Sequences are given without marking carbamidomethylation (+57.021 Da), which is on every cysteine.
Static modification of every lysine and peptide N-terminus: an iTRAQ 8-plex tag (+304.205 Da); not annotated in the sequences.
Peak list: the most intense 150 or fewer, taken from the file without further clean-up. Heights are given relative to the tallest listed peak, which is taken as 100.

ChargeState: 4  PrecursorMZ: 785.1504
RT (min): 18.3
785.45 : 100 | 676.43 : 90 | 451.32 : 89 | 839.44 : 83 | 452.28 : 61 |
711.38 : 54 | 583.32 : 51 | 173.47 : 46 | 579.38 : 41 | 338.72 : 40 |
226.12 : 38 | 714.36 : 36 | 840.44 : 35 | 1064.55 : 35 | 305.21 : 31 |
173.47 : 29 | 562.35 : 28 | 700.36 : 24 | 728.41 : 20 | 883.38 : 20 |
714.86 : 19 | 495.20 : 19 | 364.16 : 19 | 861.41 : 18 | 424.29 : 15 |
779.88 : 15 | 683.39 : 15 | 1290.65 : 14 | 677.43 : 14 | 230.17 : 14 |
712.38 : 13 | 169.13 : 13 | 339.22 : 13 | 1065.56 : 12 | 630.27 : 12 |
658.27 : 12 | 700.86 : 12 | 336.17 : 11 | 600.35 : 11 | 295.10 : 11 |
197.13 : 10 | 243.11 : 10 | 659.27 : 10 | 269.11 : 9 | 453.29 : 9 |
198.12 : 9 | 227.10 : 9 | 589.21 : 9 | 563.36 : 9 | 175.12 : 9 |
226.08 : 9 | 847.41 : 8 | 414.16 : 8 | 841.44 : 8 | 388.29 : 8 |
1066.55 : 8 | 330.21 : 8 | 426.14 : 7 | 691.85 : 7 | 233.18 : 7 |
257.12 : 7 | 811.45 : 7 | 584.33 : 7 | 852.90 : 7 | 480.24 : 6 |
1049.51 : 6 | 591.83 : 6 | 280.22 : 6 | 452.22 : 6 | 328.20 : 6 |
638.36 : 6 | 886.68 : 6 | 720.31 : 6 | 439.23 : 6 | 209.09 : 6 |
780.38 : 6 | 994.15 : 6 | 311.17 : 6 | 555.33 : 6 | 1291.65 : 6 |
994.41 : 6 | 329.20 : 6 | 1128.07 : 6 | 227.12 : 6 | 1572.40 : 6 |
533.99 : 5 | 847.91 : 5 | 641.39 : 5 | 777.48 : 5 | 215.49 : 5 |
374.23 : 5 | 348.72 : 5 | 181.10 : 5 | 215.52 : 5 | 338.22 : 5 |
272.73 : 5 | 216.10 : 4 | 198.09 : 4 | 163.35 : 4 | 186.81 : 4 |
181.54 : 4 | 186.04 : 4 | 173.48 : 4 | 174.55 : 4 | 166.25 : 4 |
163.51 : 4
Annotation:
y(1)+ 451.32
y(2)+ 579.38
y(3)+ 676.43
y(3)++ 338.72
y(4)+ 777.48
b(1)+ 452.28
b(2)+ 583.32
b(3)+ 711.38
b(4)+ 839.44
b(6)+ 1064.55
b(8)+ 1290.65
b(9)++ 714.36
b(10)++ 779.88
b(11)++ 861.41
y(2)-NH3+ 562.35
y(3)-NH3++ 330.21
b(11)-NH3++ 852.90
a(1)+ 424.29
a(2)+ 555.33
a(3)+ 683.39
a(4)+ 811.45
int(PV-CO) 169.13
int(PV) 197.13
int(QS-H2O) 198.09
int(QP-CO) 198.12
int(PE-H2O) 209.09
int(QS) 216.10
int(QP) 226.12
int(PE) 227.10
int(NQ) 243.11
int(QQ) 257.12
int(HM) 269.11
int(PVN) 311.17
int(PEH) 364.16
int(PVNQ) 439.23
int(PQPE) 452.22
int(PEHM) 495.20
int(PEHMY) 658.27
int(PQPEHM) 720.31
whole tag 305.21
int(QP) 13C 227.12
y(3)++ 13C 339.22
b(1)+ 13C 453.29
y(2)-NH3+ 13C 563.36
b(2)+ 13C 584.33
int(PEHMY) 13C 659.27
y(3)+ 13C 677.43
b(3)+ 13C 712.38
b(9)++ 13C 714.86
b(10)++ 13C 780.38
b(4)+ 13C 840.44
b(4)+ 13C2 841.44
b(6)+ 13C 1065.56
b(6)+ 13C2 1066.55
b(8)+ 13C 1291.65
Interpretation: FMQQPQPEHMYPVNQSNTPQK (confidence 99%)
Calculated monoisotopic mass: 3136.5684 Da | Precursor error: +1.3 ppm | Intensity explained: 68% | Backbone bonds with an ion: 13 of 20 | Source protein: Protein WHI3 (WHI3, P34761) | Position in protein: 462-482 | Species: Saccharomyces cerevisiae | Order not fixed by the main ion series: P5-Q6, P7-E8, P12-N17

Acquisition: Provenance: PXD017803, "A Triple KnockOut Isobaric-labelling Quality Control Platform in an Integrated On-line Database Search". The sample originates from Saccharomyces cerevisiae. The sample was digested using trypsin. The data were collected using HCD fragmentation.